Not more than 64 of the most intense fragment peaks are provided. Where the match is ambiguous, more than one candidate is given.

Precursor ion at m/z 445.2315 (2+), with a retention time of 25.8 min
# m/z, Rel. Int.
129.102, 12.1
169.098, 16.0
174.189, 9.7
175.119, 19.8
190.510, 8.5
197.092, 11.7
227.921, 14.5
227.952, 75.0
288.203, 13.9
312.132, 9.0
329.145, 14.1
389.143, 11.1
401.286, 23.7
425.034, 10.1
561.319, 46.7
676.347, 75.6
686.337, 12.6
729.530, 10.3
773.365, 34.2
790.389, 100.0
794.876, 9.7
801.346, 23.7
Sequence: VNDC[Carbamidomethyl]ILR (prob. 0.99)
Theoretical neutral mass: 888.4487 Da
Mass error: -0.3 ppm
Share of listed intensity explained: 60%
Bonds covered: 6 of 6
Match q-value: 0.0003
Neutral mass: 888.448 Da
Interpreted peaks: {"y_1": 175.119, "b_2-NH3": 197.092, "y_2": 288.203, "b_3": 329.145, "y_3": 401.286, "y_4": 561.319, "y_5": 676.347, "y_6-NH3": 773.365, "y_6": 790.389}

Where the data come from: Organisms in this study: Mus musculus and Heterocephalus glaber. The sample: extract: in-gel tryptic digest. Proteolysis: trypsin. Acquired on Orbitrap Exploris 480 with HCD.